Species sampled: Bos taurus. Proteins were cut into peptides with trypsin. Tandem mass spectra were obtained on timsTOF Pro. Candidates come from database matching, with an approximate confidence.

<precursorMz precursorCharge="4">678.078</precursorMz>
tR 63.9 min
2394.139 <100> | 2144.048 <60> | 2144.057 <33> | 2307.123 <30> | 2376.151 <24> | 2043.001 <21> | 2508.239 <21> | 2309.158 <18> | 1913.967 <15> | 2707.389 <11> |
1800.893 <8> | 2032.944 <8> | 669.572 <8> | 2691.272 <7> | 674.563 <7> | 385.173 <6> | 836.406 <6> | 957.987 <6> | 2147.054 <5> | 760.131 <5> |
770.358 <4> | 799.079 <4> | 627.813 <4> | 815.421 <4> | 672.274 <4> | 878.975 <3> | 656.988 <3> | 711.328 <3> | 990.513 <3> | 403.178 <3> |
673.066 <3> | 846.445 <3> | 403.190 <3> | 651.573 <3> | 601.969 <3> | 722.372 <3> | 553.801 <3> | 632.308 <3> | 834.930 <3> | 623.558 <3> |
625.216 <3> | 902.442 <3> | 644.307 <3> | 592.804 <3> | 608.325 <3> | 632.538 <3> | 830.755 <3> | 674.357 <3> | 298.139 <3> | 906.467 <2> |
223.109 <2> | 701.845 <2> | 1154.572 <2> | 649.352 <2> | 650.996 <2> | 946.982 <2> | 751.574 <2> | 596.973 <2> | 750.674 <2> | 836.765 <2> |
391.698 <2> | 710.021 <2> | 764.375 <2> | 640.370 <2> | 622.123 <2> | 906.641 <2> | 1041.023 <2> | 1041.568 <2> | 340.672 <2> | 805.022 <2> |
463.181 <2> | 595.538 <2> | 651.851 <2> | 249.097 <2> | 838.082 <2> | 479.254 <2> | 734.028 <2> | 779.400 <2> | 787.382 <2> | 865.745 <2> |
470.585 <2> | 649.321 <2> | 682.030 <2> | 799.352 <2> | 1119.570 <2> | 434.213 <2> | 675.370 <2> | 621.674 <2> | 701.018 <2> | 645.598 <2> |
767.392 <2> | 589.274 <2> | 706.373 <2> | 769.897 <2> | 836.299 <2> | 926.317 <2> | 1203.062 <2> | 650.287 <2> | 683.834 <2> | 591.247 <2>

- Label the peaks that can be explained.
  y5²⁺ (340.67) | y6 (779.40) | y11³⁺ (470.59) | y12²⁺ (769.90) | y14 (1800.89) | y15 (1913.97) | y16 (2043.00) | y17 (2144.05) | y18 (2307.12) | y19 (2394.14) | y20³⁺ (836.41) | y21⁴⁺ (649.32) | b4 (403.18) | y9-CH4SO (1119.57) | y13-NH3²⁺ (834.93) | y19-H2O (2376.15) | b3-H2O (298.14) | b4-H2O (385.17)

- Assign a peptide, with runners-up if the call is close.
  1) DSISYTELDFELIKM(ox)EVKEM(ox)EK (confidence 99%)